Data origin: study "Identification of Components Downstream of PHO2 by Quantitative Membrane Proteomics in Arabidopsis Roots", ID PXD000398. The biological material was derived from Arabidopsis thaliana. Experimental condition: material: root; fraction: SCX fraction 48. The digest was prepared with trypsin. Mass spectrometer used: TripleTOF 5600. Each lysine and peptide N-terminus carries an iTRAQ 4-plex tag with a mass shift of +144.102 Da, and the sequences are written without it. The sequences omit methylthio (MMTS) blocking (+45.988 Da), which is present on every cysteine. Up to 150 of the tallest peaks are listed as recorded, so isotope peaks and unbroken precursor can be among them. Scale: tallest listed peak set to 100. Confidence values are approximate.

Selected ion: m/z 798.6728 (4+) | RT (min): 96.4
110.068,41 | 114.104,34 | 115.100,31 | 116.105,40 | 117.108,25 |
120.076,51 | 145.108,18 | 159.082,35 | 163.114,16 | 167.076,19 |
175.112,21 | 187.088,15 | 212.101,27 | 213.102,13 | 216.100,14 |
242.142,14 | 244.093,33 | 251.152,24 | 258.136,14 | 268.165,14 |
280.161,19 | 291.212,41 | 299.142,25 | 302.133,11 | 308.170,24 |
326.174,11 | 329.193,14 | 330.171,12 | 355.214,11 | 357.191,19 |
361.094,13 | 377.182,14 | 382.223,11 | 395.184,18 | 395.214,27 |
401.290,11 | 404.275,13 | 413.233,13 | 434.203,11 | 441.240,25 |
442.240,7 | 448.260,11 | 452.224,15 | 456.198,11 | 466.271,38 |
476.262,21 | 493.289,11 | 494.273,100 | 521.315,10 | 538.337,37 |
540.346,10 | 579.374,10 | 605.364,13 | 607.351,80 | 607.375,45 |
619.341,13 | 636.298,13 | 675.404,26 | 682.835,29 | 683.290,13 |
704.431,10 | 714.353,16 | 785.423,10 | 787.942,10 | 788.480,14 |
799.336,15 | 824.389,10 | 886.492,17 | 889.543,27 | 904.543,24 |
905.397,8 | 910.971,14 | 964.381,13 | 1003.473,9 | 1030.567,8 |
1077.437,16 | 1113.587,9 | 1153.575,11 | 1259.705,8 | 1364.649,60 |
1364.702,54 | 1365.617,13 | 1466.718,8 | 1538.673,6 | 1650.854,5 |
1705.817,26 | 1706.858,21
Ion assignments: 494.273: b3 | 607.351: b4 | 1364.649: y11 | 110.068: imm. H | 116.105: reporter ion | 466.271: a3 | 538.337: y4 | 114.104: reporter ion | 682.835: y11^2+ | 889.543: y7 | 675.404: y5 | 117.108: reporter ion | 904.543: b7 | 308.170: b1 | 1706.858: y14 | 476.262: b3-H2O | 357.191: internal-IGW | 145.108: cleaved tag | 788.480: y6 | 401.290: y3 | 1153.575: y9 | 521.315: y4-NH3
Putative IDs:
1. YSVIPLSPNSGLIGWVPNCDTLHHLIR (confidence 0.90)
Calculated mass: 3190.6542 Da; Bonds covered: 12 of 26; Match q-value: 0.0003